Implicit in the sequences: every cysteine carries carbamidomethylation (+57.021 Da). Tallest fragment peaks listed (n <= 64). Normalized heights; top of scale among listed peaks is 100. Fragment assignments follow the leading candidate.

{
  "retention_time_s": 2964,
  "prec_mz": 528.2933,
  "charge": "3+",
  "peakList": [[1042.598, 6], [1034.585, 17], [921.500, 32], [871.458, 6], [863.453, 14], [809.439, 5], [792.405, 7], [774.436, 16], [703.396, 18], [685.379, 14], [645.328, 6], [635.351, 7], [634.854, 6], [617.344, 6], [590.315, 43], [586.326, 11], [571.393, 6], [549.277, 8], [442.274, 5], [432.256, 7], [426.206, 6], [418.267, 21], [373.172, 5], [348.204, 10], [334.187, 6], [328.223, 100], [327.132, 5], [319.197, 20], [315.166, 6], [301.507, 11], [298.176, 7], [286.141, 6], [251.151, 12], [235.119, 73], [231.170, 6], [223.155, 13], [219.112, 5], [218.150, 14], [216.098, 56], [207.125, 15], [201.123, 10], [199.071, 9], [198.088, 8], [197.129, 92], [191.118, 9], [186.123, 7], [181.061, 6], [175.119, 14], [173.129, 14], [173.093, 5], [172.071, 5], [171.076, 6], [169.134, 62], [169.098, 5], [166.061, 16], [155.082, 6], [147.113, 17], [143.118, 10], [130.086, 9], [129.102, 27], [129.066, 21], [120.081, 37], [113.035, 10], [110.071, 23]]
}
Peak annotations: y1 +K (147.113), y2 +A (218.150), y3 +T (319.197), y4 +V (418.267), y6 +GD (590.315), y7 +I (703.396), y8 +A (774.436), y9 +F (921.500), y10 +I (1034.585), y11++ +H (586.326), y12++ +P (634.854), b2 +TN (216.098), b3 +V (315.166), b5 +PH (549.277), b7 +IF (809.439), y1-H2O (129.102), y1-NH3 (130.086), y2-NH3 (201.123), y7-H2O (685.379), b2-H2O (198.088), b2-NH3 (199.071), b6-NH3 (645.328), b7-NH3 (792.405), internal TA-H2O (155.082), internal VP-CO (169.134), internal TA (173.093), internal FA-CO (191.118), internal VP (197.129), internal PH-CO (207.125), internal FA (219.112), internal HI-CO (223.155), internal PH (235.119), internal HI (251.151), internal IGD (286.141), internal VPH (334.187), internal PHI (348.204), internal GDVT (373.172), imm H (110.071), imm F (120.081), y12++ M+1 (635.351)
Putative peptide: TNVPHIFAIGDVTAK (almost certain)
Theoretical neutral mass: 1581.8515 Da; Mass error: +4.2 ppm; Intensity explained: 72%; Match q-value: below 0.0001

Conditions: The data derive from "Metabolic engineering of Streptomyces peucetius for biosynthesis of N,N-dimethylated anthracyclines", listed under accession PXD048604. Material from Streptomyces peucetius subsp. caesius was analysed. Cleavage enzyme: trypsin. Precursors were fragmented using HCD; instrument: Q Exactive HF.